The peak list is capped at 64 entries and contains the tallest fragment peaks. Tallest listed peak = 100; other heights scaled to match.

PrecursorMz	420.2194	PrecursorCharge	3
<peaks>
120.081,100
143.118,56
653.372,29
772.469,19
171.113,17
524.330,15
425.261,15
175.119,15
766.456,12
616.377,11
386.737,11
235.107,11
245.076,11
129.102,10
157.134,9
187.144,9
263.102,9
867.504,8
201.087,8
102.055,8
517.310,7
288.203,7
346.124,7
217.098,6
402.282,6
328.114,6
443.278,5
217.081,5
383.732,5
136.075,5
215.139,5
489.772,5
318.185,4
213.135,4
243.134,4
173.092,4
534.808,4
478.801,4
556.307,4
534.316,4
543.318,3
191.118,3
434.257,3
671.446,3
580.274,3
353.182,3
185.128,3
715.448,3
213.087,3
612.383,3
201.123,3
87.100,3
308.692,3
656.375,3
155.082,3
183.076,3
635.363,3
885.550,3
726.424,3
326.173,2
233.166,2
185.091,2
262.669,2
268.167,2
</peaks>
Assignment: FDETIEVHIR, 0.99
Theoretical neutral mass: 1257.6354 Da
Precursor mass error: +0.8 ppm
Matched intensity: 55%
Cleavages seen: 8 of 9
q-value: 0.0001
Fragment ions:
y1: 175.12
y2: 288.20
y3: 425.26
y3^2: 213.14
y4: 524.33
y4^2: 262.67
y5: 653.37
y6: 766.46
y6^2: 383.73
y7: 867.50
y7^2: 434.26
b2: 263.10
y5-18: 635.36
y5-18^2: 318.19
y8-18^2: 489.77
a2: 235.11
internal TI-28: 187.14
internal TI: 215.14
internal DE-28: 217.08
internal IE: 243.13
internal DE: 245.08
internal DET-18: 328.11
internal DET: 346.12
imm. E: 102.06
imm. F: 120.08

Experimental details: Enzymatic digestion was performed using trypsin.